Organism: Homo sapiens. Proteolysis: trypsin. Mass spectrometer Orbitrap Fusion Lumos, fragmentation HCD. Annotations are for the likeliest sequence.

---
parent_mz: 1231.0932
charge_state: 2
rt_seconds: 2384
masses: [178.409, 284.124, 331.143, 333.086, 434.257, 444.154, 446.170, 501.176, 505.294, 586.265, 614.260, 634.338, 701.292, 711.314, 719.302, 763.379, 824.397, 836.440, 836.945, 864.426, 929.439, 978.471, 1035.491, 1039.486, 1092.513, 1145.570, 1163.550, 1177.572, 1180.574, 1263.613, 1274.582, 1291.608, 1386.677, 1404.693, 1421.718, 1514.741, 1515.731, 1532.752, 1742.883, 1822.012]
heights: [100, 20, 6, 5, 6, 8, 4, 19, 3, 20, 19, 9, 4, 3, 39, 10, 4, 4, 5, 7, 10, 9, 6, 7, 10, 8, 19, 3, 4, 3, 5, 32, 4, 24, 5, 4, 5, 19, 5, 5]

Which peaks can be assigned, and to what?
- PAD internal, 284.124
- C[Carbamidomethyl]GI internal, 331.143
- DC[Carbamidomethyl]G internal, 333.086
- b1, 434.257
- PADC[Carbamidomethyl] internal, 444.154
- DC[Carbamidomethyl]GI internal, 446.170
- PADC[Carbamidomethyl]G internal, 501.176
- b2, 505.294
- PADC[Carbamidomethyl]GI internal, 614.260
- b3, 634.338
- y7-H2O, 701.292
- y7, 719.302
- b4, 763.379
- b5, 864.426
- y9, 929.439
- b6, 978.471
- b7, 1035.491
- y10-H2O, 1039.486
- b8, 1092.513
- b9, 1163.550
- a10, 1263.613
- b10-NH3, 1274.582
- b10, 1291.608
- b11-H2O, 1386.677
- b11, 1404.693
- b12-H2O, 1514.741
- b12-NH3, 1515.731
- b12, 1532.752
- b14, 1742.883

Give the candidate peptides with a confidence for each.
[TMTpro]-EAEETNGGAQIQPLPADC[Carbamidomethyl]GIS
Assignment confidence: 0.99
Close rivals: -

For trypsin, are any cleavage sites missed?
Missed sites: 0.

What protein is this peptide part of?
ERBB receptor feedback inhibitor 1 (ERRFI1, Q9UJM3), residues 413 to 433.